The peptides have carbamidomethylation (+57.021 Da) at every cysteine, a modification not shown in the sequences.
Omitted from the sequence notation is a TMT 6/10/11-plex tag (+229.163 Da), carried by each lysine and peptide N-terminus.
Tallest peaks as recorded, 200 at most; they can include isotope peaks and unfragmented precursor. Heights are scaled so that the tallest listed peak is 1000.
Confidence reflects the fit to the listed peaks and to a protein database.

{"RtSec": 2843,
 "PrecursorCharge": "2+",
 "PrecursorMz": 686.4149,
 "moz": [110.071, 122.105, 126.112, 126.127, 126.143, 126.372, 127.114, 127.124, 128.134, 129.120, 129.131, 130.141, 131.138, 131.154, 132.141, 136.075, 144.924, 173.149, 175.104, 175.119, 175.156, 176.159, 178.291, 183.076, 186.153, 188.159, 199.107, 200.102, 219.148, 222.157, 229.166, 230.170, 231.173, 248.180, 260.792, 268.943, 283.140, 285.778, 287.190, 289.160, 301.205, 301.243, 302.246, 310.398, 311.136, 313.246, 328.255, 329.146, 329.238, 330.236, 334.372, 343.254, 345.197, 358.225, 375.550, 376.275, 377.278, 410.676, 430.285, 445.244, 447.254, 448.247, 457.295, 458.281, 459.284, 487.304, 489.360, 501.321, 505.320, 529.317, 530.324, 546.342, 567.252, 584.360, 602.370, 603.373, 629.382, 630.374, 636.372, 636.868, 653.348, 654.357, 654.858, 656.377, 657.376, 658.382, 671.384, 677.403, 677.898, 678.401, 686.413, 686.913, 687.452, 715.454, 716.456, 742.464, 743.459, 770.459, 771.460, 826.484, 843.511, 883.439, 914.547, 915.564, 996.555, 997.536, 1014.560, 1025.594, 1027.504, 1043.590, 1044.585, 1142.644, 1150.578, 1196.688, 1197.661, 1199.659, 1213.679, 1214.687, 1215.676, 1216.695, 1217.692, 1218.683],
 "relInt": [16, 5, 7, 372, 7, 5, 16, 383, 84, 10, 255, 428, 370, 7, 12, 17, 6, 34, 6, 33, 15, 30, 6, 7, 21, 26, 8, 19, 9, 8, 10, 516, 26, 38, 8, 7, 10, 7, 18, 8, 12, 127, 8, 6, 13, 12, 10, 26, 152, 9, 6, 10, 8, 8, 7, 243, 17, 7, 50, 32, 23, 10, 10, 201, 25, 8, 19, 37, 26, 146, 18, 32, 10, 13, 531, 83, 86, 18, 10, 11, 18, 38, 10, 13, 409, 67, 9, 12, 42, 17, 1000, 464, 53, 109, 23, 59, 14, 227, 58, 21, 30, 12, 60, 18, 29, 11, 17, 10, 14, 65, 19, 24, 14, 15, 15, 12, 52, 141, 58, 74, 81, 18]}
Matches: {"VEAQLPEK": "very strong, 99%"}
Modified residues: only the fixed ones; Matched intensity: 83%; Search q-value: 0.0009; Precursor neutral mass: 1370.815 Da; Termini: one end was not made by the enzyme; Residues the ladder does not order: none
Ions assigned:
126.13: reporter ion
127.12: reporter ion
128.13: reporter ion
129.13: reporter ion
130.14: reporter ion
131.14: reporter ion
132.14: reporter ion 13C
200.10: int. AQ
230.17: cleaved tag
231.17: cleaved tag 13C
301.24: a1
302.25: a1 13C
311.14: int. EAQ-H2O
329.15: int. EAQ
329.24: b1
376.28: y1
377.28: y1 13C
430.29: a2
458.28: b2
459.28: b2 13C
487.30: y2-H2O
501.32: a3
505.32: y2
529.32: b3
530.32: b3 13C
584.36: y3-H2O
602.37: y3
603.37: y3 13C
629.38: a4
657.38: b4
658.38: b4 13C
677.40: parent-H2O²⁺
677.90: parent-NH3²⁺
678.40: parent-NH3²⁺ 13C
686.41: parent²⁺
686.91: parent²⁺ 13C
715.45: y4
716.46: y4 13C
742.46: a5
770.46: b5
771.46: b5 13C
826.48: y5-NH3
843.51: y5
914.55: y6
996.56: b7
1043.59: y7
1044.59: y7 13C

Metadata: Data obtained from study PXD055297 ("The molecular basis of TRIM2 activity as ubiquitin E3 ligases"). Organisms in this study: Homo sapiens and Mus musculus. Conditions of this sample: method: TMT isobaric labelling, high pH reversed-phase fractionation, nanoLC-MS/MS DDA; fraction: fraction 10. Protease for the digest: trypsin. Fragmentation = HCD.